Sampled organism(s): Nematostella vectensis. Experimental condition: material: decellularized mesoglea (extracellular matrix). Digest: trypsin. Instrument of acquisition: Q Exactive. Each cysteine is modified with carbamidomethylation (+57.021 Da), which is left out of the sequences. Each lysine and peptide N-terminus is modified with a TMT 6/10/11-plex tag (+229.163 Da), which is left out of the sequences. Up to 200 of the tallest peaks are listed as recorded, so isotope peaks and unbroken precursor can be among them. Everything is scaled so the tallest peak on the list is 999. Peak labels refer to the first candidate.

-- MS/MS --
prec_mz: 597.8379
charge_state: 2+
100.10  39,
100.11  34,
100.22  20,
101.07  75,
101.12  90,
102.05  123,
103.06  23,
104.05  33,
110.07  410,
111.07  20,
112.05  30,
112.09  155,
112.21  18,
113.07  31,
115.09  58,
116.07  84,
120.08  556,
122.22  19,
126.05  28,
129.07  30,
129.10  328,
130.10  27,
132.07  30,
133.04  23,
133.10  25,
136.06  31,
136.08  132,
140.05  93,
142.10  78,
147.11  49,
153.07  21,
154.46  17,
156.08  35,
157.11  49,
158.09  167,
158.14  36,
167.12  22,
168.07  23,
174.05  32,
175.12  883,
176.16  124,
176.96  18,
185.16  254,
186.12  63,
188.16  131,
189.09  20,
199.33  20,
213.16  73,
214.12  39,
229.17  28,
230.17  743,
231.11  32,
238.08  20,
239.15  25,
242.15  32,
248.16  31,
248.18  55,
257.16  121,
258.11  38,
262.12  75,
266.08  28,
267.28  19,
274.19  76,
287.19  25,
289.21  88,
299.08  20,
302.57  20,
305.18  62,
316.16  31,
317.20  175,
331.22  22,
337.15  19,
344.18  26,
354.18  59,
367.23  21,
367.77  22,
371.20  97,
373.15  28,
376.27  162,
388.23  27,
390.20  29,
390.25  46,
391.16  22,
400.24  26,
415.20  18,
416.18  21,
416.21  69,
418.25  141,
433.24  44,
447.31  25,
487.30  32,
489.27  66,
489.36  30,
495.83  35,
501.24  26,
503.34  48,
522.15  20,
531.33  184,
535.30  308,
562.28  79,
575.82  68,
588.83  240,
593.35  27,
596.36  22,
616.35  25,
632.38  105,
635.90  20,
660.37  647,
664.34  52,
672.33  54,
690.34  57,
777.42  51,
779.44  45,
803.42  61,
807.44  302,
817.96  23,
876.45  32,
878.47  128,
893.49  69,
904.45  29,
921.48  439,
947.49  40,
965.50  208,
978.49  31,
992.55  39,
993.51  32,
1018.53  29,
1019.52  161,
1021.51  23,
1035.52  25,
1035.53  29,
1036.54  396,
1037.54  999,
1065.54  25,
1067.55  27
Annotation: y1 (175.12) | y2 (274.19) | y3 (388.23) | y4 (535.30) | y5 (664.34) | y6 (777.42) | y7 (878.47) | b1 (317.20) | b2 (418.25) | b3 (531.33) | b4 (660.37) | b5 (807.44) | b6 (921.48) | y1-H2O (157.11) | y1-NH3 (158.09) | y2-NH3 (257.16) | y3-NH3 (371.20) | b2-H2O (400.24) | b6-NH3 (904.45) | a1 (289.21) | a2 (390.25) | a3 (503.34) | a4 (632.38) | a5 (779.44) | a6 (893.49) | precursor-H2O²⁺ (588.83) | int NV-CO (186.12) | int NV (214.12) | int FN (262.12) | int TLE (344.18) | int EFN-H2O (373.15) | int LEF (390.20) | int EFN (391.16) | imm E (102.05) | imm R-NH3 (112.09) | imm F (120.08) | intact tag (230.17) | imm E+i (103.06)
Top candidate: STLEFNVR
Confidence: confident
Elemental formula: C50[13C]4H88N13[15N]O16
Intensity explained: 50%
Bond coverage: 7 of 7
Protein: E3 ubiquitin-protein transferase MAEA (NEMVEDRAFT_v1g194411, A7SX53)
Position in protein: 185-192
Species: Nematostella vectensis
Residues the ladder does not order: none